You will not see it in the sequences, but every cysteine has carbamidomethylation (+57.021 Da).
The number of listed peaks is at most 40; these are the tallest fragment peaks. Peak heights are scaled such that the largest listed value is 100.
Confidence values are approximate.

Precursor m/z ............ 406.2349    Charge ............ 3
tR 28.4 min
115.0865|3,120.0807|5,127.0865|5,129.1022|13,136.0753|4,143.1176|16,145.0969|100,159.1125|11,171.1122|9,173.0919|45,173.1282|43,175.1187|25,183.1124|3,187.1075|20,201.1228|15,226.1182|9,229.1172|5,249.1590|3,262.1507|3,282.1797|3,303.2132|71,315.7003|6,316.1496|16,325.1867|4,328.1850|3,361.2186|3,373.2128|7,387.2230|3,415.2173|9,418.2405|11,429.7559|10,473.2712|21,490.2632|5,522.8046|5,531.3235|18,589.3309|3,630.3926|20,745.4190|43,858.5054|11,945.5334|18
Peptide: TAVSLDVLDKR
ID confidence: 0.99
Modifications: none
Formula: C52H93N15O18
Calculated monoisotopic mass: 1215.6823 Da
Explained intensity: 89%
Bonds covered: 9 of 10
Taxon: Homo sapiens
Observed mass: 1215.683 Da
Order taken from the database: T1-A2
Peaks accounted for: int. AV-CO at 143.1176 | a2 at 145.0969 | int. VS-CO at 159.1125 | int. AV at 171.1122 | b2 at 173.0919 | int. SL-CO at 173.1282 | y1 at 175.1187 | int. SL-H2O at 183.1124 | int. VS at 187.1075 | int. SL at 201.1228 | int. LD at 229.1172 | y2 at 303.2132 | y5 2+ at 315.7003 | int. SLD at 316.1496 | int. LDV at 328.1850 | y6 2+ at 373.2128 | int. VSLD at 415.2173 | y3 at 418.2405 | y7 2+ at 429.7559 | y8 2+ at 473.2712 | y9 2+ at 522.8046 | y4 at 531.3235 | y5 at 630.3926 | y6 at 745.4190 | y7 at 858.5054 | y8 at 945.5334

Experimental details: Sample organism: Homo sapiens. Recorded for this sample: material: urine; clinical group: healthy; extract: protein fraction (ultrafiltration retentate, digested); fraction: fraction 6; method: LC-MS/MS, Q Exactive. The fragments were produced by HCD.